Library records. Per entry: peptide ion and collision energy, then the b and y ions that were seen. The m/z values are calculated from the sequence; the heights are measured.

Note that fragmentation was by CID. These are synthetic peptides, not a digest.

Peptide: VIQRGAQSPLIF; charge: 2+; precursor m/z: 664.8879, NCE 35
279.1703 3 y2
469.2643 2 b9^2
489.3072 9 y4
497.3195 2 b4
525.8063 34 b10^2
558.8116 1 y10^2
576.3392 7 y5
582.3484 100 b11^2
625.3780 2 b6
753.4366 13 b7
840.4686 14 b8
1050.6055 13 b10

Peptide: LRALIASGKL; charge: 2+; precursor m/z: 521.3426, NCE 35
238.1474 2 y5^2
260.1969 7 y2
270.1924 5 b2
317.2183 5 y3
341.2296 2 b3
386.7500 1 y8^2
404.2504 15 y4
454.3136 16 b4
455.7953 38 b9^2
464.8005 85 y9^2
475.2875 14 y5
567.3977 50 b5
588.3715 5 y6
638.4348 57 b6
701.4556 2 y7
725.4669 50 b7
772.4927 6 y8
782.4883 100 b8
910.5833 12 b9

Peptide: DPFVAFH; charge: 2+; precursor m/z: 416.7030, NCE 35
156.0768 11 y1
213.0870 22 b2
303.1452 14 y2
310.6632 55 y5^2
359.1896 30 y6^2
360.1554 71 b3
374.1823 100 y3
459.2238 37 b4
473.2507 65 y4
530.2609 8 b5
620.3191 73 y5
677.3293 4 b6

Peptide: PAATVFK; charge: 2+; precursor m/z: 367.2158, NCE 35
147.1128 13 y1
169.0972 32 b2
240.1343 13 b3
294.1812 13 y2
341.1819 6 b4
393.2496 5 y3
440.2504 8 b5
494.2973 15 y4
565.3344 100 y5
587.3188 12 b6
636.3715 59 y6

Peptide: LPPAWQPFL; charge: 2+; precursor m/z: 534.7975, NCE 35
279.1703 3 y2
376.2231 69 y3
379.2340 5 b4
504.2816 83 y4
565.3133 100 b5
690.3610 4 y5
693.3719 80 b6
790.4246 2 b7
858.4509 2 y7
937.4930 27 b8

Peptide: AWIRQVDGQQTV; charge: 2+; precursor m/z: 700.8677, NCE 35
219.1339 3 y2
258.1237 4 b2
347.1925 7 y3
371.2078 2 b3
475.2511 2 y4
527.3089 14 b4
532.2725 6 y5
572.3094 4 y10^2
591.8044 23 b10^2
642.3282 100 b11^2
647.2995 16 y6
655.3674 6 b5
665.3491 3 y11^2
746.3679 3 y7
754.4359 38 b6
869.4628 30 b7
874.4265 6 y8
926.4843 6 b8
1030.5276 7 y9
1054.5428 33 b9
1143.6117 3 y10
1182.6014 15 b10

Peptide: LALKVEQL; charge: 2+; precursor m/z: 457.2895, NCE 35
132.1019 5 y1
185.1284 47 b2
260.1605 11 y2
298.2125 9 b3
327.7129 1 b6^2
365.2289 5 y6^2
389.2031 4 y3
391.7422 53 b7^2
400.7475 5 y7^2
426.3075 11 b4
488.2715 8 y4
525.3759 8 b5
616.3665 19 y5
654.4185 30 b6
729.4505 100 y6
782.4771 65 b7
800.4876 12 y7

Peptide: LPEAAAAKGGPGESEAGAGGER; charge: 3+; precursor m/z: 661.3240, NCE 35
211.1441 2 b2
340.1867 3 b3
411.2238 3 b4
418.2045 7 y4
482.2609 5 b5
489.2416 3 y5
510.7773 2 b12^2
546.2631 17 y6
553.2980 4 b6
558.7495 5 y12^2
575.2986 4 b13^2
615.7709 3 y14^2
617.3002 18 y7
618.8146 3 b14^2
624.3351 100 b7
679.8184 6 y15^2
683.3359 6 b15^2
715.3369 16 y16^2
718.8544 7 b16^2
746.3428 4 y8
747.3652 3 b17^2
750.8555 32 y17^2
752.4301 6 b8
782.8837 3 b18^2
786.3741 30 y18^2
821.8926 36 y19^2
833.3748 8 y9
866.4730 2 b10
886.4139 43 y20^2
934.9403 9 y21^2
1230.5345 2 y14

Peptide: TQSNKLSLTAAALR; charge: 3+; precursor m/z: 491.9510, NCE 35
175.1190 3 y1
230.1135 18 b2
251.1608 3 y5^2
288.2030 10 y2
301.6847 14 y6^2
317.1456 2 b3
336.6874 2 b6^2
358.2267 5 y7^2
359.2401 28 y3
380.2034 4 b7^2
401.7427 2 y8^2
430.2773 81 y4
431.1885 19 b4
436.7455 13 b8^2
458.2847 6 y9^2
487.2693 1 b9^2
501.3144 51 y5
522.7878 20 b10^2
558.3064 22 b11^2
559.2834 9 b5
579.3537 6 y11^2
593.8250 10 b12^2
602.3621 39 y6
622.8697 100 y12^2
650.3670 4 b13^2
672.3675 5 b6
715.4461 6 y7
759.3995 8 b7
802.4781 3 y8
872.4836 12 b8
973.5313 2 b9

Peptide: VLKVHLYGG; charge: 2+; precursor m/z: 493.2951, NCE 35
213.1598 22 b2
220.6652 9 b4^2
296.1241 24 y3
323.1714 1 y6^2
341.2547 6 b3
345.7367 5 b6^2
387.2189 26 y7^2
409.2082 13 y4
427.2683 33 b7^2
440.3231 19 b4
443.7609 41 y8^2
455.7791 27 b8^2
546.2671 21 y5
577.3820 27 b5
645.3355 29 y6
690.4661 49 b6
773.4304 100 y7
853.5294 7 b7
886.5145 13 y8

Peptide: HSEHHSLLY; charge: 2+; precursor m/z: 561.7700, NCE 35
182.0812 2 y1
225.0982 3 b2
295.1652 9 y2
314.6330 6 b5^2
354.1408 2 b3
358.1490 9 b6^2
414.6910 45 b7^2
471.2330 100 b8^2
491.1997 5 b4
493.2405 2 y8^2
495.2813 1 y4
628.2586 8 b5
632.3402 5 y5
715.2906 4 b6
769.3992 3 y6
828.3748 11 b7
898.4418 2 y7
941.4588 2 b8
985.4738 3 y8

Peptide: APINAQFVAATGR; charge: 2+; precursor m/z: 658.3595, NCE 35
232.1404 7 y2
282.1812 8 b3
287.6690 1 y6^2
333.1881 20 y3
396.2242 20 b4
404.2252 39 y4
425.2325 3 y8^2
460.7511 7 y9^2
467.2613 17 b5
475.2623 76 y5
517.7725 8 y10^2
574.3307 69 y6
595.3198 27 b6
622.8409 89 y12^2
721.3992 98 y7
742.3882 13 b7
841.4567 23 b8
849.4577 100 y8
912.4938 19 b9
920.4948 61 y9
983.5309 11 b10
1034.5377 87 y10
1084.5786 4 b11
1141.6000 2 b12
1147.6218 26 y11

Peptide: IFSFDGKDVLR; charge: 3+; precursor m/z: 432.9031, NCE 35
261.1598 18 b2
344.2110 29 y6^2
401.7245 1 y7^2
475.2587 3 y8^2
502.2984 2 y4
518.7747 100 y9^2
592.3090 60 y10^2
610.2871 5 b5

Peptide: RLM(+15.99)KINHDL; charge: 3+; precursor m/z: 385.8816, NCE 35
132.1019 12 y1
247.1288 23 y2
270.1924 4 b2
306.1610 15 y5^2
329.7071 15 b5^2
370.2085 50 y6^2
417.2278 12 b3
455.2580 81 b7^2
498.2307 23 y4
512.7715 100 b8^2
545.3228 15 b4
611.3148 8 y5